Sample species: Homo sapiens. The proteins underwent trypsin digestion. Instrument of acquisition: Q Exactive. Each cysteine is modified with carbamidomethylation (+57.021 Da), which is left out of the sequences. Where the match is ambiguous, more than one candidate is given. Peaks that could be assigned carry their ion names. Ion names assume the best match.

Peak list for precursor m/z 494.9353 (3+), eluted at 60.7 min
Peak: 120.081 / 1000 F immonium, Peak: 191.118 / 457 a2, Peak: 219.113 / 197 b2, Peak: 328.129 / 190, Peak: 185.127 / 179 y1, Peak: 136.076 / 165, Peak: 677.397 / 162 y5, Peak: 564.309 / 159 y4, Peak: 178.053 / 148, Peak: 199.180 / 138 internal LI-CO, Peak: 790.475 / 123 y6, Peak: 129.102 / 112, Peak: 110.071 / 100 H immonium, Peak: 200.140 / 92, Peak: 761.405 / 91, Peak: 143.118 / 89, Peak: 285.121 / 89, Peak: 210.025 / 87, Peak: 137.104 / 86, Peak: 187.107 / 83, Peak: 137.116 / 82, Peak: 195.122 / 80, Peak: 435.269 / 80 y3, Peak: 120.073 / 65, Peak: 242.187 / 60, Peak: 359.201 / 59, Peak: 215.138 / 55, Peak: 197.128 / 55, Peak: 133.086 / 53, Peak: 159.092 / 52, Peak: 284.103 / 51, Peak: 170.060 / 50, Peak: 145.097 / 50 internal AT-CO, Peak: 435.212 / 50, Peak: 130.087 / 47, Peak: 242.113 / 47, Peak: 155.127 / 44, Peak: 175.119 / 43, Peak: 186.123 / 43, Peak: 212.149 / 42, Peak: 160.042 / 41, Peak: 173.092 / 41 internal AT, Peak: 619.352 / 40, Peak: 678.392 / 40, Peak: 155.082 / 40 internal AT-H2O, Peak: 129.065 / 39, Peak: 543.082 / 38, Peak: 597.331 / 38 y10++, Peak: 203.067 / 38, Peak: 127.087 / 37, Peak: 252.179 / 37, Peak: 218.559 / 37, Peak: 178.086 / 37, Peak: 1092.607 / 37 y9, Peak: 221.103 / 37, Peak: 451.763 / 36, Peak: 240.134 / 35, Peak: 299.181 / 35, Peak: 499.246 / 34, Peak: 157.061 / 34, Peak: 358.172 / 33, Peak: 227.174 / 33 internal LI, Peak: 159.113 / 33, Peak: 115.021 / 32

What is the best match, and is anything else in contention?
- AFATSSQLIEHIR(+10.01), probability 99%

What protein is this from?
Zinc finger protein 121 (ZNF121, P58317), residues 320 to 332.

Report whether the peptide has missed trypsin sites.
None were missed.

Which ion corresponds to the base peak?
m/z 120.081 is F immonium: the immonium ion of phenylalanine.